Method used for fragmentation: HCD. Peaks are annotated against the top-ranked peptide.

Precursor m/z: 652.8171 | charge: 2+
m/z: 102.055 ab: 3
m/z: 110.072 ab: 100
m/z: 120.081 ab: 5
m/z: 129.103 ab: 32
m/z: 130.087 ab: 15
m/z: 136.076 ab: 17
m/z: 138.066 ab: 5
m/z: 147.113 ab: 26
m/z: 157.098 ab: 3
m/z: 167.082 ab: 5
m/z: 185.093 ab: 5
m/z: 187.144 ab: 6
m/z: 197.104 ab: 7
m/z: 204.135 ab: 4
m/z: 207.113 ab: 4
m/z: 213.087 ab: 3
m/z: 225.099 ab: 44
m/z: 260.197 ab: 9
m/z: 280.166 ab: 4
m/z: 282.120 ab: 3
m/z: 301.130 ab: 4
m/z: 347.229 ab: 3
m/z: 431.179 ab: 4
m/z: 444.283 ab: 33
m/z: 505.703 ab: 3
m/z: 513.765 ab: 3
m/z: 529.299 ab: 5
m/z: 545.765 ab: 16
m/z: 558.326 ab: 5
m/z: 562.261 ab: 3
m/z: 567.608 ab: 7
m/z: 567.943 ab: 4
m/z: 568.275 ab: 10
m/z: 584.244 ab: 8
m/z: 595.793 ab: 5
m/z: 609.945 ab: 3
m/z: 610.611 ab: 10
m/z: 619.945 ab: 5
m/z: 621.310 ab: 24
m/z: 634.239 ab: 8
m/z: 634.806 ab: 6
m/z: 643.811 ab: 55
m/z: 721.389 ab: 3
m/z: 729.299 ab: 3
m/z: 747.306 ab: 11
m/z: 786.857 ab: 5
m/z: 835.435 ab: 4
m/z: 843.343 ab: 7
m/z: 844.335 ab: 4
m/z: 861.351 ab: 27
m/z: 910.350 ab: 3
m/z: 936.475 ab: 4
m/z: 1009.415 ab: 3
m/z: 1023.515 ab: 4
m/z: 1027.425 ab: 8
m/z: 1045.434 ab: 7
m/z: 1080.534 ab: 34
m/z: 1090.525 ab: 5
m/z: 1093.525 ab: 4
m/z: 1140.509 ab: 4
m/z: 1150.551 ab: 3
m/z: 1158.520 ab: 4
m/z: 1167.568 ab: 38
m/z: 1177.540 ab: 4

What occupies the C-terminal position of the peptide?
K, lysine.

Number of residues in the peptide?
Number of residues: 12.

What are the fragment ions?
110.072: imm. H, 643.811: p-H2O²⁺, 225.099: b2, 1167.568: y11, 1080.534: y10, 444.283: y4, 129.103: y1-H2O, 861.351: b8, 147.113: y1, 136.076: imm. Y, 130.087: y1-NH3, 747.306: b7, 260.197: y2, 1027.425: b10-H2O, 584.244: b6, 843.343: b8-H2O, 1045.434: b10, 197.104: a2, 558.326: y5, 167.082: internal PS-H2O, 185.093: internal PS, 1023.515: y9, 1158.520: b11, 936.475: y8, 431.179: b8²⁺, 835.435: y7, 1140.509: b11-H2O, 721.389: y6, 729.299: b7-H2O, 347.229: y3, 157.098: internal PS-CO, 282.120: b3

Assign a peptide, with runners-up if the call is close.
HSGSTNYNPSLK
How sure: near certain

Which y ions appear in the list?
y1, y2, y3, y4, y5, y6, y7, y8, y9, y10 and y11.

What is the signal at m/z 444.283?
For m/z 444.283, the assignment is y4: the last 4 residues (PSLK), charge 1+.

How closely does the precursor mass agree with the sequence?
With a calculated m/z of 652.8151, the error comes to +3.0 ppm.